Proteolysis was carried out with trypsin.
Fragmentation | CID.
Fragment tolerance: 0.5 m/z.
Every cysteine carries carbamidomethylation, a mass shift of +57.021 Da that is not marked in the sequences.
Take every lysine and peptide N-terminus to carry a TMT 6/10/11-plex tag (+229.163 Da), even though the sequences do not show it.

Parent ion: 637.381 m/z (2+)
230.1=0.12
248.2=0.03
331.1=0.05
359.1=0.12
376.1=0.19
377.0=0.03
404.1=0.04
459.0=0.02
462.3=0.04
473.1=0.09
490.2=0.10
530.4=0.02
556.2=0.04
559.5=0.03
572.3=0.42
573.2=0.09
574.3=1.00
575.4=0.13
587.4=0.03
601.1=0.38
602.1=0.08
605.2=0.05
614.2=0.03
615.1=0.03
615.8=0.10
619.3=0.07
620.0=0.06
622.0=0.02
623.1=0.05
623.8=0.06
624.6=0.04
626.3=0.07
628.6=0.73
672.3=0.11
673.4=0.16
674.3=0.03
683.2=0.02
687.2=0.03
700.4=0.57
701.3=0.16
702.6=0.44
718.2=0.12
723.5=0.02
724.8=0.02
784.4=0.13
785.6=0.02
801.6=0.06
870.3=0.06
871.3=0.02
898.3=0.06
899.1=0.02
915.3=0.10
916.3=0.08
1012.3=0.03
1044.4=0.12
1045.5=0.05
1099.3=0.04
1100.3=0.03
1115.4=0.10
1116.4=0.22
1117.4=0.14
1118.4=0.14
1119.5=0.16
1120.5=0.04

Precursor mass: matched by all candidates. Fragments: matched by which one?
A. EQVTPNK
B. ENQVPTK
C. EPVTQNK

Choice B (ENQVPTK).

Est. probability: 95%
Peaks accounted for:
- 376.1: y1
- 574.3: y3
- 673.4: y4
- 915.3: y6
- 359.1: b1
- 473.1: b2
- 601.1: b3
- 700.4: b4
- 898.3: b6
- 556.2: y3-H2O
- 784.4: y5-NH3
- 683.2: b4-NH3
- 331.1: a1
- 628.6: p-H2O^2+
- 377.0: y1 isotope
- 575.4: y3 isotope
- 602.1: b3 isotope
- 674.3: y4 isotope
- 701.3: b4 isotope
- 899.1: b6 isotope